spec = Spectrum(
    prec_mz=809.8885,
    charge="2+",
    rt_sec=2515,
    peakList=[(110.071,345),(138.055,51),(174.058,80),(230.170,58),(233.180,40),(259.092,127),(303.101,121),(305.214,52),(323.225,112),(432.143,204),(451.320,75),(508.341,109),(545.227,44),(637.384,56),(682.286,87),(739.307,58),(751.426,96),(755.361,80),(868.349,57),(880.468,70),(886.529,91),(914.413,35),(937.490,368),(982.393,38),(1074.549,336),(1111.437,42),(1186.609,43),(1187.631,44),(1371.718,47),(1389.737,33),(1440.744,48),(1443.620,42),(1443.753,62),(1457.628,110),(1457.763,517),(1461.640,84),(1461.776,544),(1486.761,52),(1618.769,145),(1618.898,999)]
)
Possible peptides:
* (ac)-MEELHGENEGK(tmtpro)	confident, 99%
Molecular formula: C61[13C]7H108N16[15N]2O25S | Calculated mass: 1617.7629 Da | Intensity explained: 43% | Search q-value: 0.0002 | Neutral mass: 1617.762 Da
Peak annotations:
937.490 → y6
110.071 → imm(H)
1074.549 → y7
432.143 → b3
1618.769 → parent
303.101 → b2
508.341 → y2
751.426 → y4
682.286 → b5
174.058 → b1
451.320 → y1
880.468 → y5
739.307 → b6
868.349 → b7
637.384 → y3
305.214 → tag ion
545.227 → b4
1187.631 → y8
1111.437 → b9
982.393 → b8

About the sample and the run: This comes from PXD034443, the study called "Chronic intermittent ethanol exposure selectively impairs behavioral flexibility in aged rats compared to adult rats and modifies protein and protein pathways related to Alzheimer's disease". Origin (species): Rattus norvegicus. Sample conditions: material: hippocampus; time: aged (70 weeks old at start); tmt mix: ethanol gavage and water gavage rats; fraction: 24. The digest was prepared with trypsin. Which instrument? Q Exactive HF.